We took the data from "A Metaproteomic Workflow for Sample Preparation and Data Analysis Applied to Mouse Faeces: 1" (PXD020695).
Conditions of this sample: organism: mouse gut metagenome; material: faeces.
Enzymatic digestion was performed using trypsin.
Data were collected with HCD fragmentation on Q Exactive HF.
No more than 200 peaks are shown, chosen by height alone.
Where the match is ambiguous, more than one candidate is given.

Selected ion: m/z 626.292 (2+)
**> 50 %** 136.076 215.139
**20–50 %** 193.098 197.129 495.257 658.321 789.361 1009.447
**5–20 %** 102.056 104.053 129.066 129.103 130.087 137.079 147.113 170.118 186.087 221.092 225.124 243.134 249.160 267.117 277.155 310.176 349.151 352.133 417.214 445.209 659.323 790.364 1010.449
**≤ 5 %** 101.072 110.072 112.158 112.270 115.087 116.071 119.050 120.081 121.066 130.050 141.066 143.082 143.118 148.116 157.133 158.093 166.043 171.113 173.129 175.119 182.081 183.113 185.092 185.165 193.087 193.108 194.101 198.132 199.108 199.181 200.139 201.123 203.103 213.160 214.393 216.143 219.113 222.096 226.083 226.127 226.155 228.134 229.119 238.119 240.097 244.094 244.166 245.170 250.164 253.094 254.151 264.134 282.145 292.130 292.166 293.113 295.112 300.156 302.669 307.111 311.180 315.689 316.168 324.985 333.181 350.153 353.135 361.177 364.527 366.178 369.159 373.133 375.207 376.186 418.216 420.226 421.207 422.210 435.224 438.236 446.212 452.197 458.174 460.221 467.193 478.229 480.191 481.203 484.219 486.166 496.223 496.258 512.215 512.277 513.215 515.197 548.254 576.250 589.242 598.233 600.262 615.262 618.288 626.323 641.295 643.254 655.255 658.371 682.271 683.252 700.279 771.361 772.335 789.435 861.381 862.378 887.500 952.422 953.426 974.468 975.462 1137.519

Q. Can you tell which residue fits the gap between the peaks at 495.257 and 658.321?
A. It works out to 163.064, which fits tyrosine (Y) (residue mass 163.063).

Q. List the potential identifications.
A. {"EIGYMYGQYK": "99%"}

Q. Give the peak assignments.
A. 101.072 immonium Q | 102.056 a1+ | 104.053 immonium M | 129.103 y1-H2O+ | 130.087 y1-NH3+ | 136.076 immonium Y | 137.079 immonium Y isotope | 143.118 IG-CO internal | 147.113 y1+ | 148.116 y1+ isotope | 158.093 GQ-CO internal | 171.113 IG internal | 186.087 GQ internal | 193.098 GY-CO internal | 194.101 GY-CO internal isotope | 215.139 a2+ | 216.143 a2+ isotope | 221.092 GY internal | 222.096 GY internal isotope | 225.124 b2-H2O+ | 226.127 b2-H2O+ isotope | 243.134 b2+ | 264.134 QY-CO internal | 267.117 YM-CO internal | 282.145 b3-H2O+ | 292.130 QY internal | 292.166 y2-H2O+ | 295.112 YM internal | 300.156 b3+ | 310.176 y2+ | 311.180 y2+ isotope | 349.151 YGQ internal | 350.153 YGQ internal isotope | 352.133 GYM internal | 353.135 GYM internal isotope | 420.226 y3-H2O+ | 421.207 y3-NH3+ | 422.210 y3-NH3+ isotope | 438.236 y3+ | 445.209 b4-H2O+ | 446.212 b4-H2O+ isotope | 458.174 YMY internal | 478.229 y4-NH3+ | 480.191 MYGQ internal | 495.257 y4+ | 496.258 y4+ isotope | 512.215 YGQY internal | 513.215 YGQY internal isotope | 515.197 GYMY internal | 576.250 b5-H2O+ | 641.295 y5-NH3+ | 658.321 y5+ | 659.323 y5+ isotope | 772.335 y6-NH3+ | 789.361 y6+ | 790.364 y6+ isotope | 952.422 y7+ | 953.426 y7+ isotope | 1009.447 y8+ | 1010.449 y8+ isotope

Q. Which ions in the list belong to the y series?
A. y1, y2, y3, y4, y5, y6, y7 and y8.